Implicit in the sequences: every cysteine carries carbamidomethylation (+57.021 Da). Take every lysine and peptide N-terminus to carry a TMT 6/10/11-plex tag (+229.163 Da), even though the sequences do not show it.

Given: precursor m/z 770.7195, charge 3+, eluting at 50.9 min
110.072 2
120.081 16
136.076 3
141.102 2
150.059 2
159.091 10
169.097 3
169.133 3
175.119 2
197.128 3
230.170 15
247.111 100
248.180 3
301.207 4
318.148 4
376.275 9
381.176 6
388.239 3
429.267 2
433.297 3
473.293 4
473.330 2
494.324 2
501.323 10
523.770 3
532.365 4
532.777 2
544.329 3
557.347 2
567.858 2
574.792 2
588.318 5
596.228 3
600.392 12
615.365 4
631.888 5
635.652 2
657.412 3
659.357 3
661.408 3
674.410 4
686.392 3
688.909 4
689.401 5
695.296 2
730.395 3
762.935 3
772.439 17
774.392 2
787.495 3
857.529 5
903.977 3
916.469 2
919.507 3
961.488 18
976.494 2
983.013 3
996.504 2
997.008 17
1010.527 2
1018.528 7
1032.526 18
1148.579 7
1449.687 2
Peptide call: ASLVGDFNDWDKDAAPM
Posterior probability: 99%
PTMs: only the fixed ones
Molecular formula: C97[13C]8H158N22[15N]2O32S
Precursor error: -1.6 ppm
Bonds covered: 15 of 16
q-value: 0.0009
Peptide ends: one end was not made by the enzyme
Order taken from the database: N8-D9
Labelled peaks: 120.081: F immonium, 141.102: int(AP-CO), 150.059: y1, 159.091: W immonium, 169.097: int(AP), 230.170: tag ion, 247.111: y2, 301.207: b1, 318.148: y3, 388.239: b2, 473.293: int(DK), 473.330: a3, 501.323: b3, 544.329: int(KDA), 588.318: int(DKD), 600.392: b4, 615.365: int(KDAA), 657.412: b5, 659.357: int(DKDA), 772.439: b6, 774.392: int(DWDK), 903.977: b12++, 919.507: b7, 961.488: b13++, 976.494: y7, 997.008: b14++, 1032.526: b15++, 1148.579: b9, 1449.687: b11

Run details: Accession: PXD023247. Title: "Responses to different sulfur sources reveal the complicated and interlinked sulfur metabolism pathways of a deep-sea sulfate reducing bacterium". Origin (species): Oceanidesulfovibrio marinus. Proteins were digested with trypsin. Instrument: Q Exactive Plus (fragmentation by HCD).